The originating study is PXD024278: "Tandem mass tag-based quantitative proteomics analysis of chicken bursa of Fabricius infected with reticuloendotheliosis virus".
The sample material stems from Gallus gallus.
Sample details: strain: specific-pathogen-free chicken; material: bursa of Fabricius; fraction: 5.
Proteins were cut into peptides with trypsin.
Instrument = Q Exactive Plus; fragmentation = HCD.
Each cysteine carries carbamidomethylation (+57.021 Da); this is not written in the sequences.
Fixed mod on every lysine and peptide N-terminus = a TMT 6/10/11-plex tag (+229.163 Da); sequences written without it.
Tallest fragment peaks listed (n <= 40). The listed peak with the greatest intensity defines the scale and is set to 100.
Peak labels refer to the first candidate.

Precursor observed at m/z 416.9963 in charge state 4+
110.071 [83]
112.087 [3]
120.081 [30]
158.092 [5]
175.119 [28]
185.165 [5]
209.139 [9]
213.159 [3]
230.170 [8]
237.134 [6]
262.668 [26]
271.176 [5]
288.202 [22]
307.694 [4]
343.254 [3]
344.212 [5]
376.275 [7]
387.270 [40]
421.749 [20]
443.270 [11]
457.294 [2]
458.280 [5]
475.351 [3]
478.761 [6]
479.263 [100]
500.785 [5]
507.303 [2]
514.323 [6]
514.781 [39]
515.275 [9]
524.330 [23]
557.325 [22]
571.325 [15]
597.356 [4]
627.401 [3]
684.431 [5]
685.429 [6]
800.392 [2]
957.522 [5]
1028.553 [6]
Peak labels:
175.119	y1 +R
288.202	y2 +L
387.270	y3 +V
524.330	y4 +H
262.668	y4++
343.254	b1 +L
458.280	b2 +D
307.694	b3++ +R
421.749	b5++ +LD
957.522	b6 +D
479.263	b6++
1028.553	b7 +A
514.781	b7++
571.325	b8++ +I
158.092	y1-NH3
271.176	y2-NH3
507.303	y4-NH3
597.356	b3-NH3
185.165	internal VL-CO
209.139	internal HV-CO
213.159	internal VL
237.134	internal HV
110.071	H immonium
112.087	R-NH3 immonium
230.170	cleaved tag
Proposed sequence: LDRLDDAIHVLR [99%]
Modified residues: only the fixed ones; Elemental formula: C70[13C]4H126N21[15N]O21; Precursor error: -0.7 ppm; Share of listed intensity explained: 79%; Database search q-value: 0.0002; Protein: Transcription factor 12 (TCF12, P30985); Protein's organism: Gallus gallus; Neutral mass: 1663.956 Da; Order taken from the database: L4-D5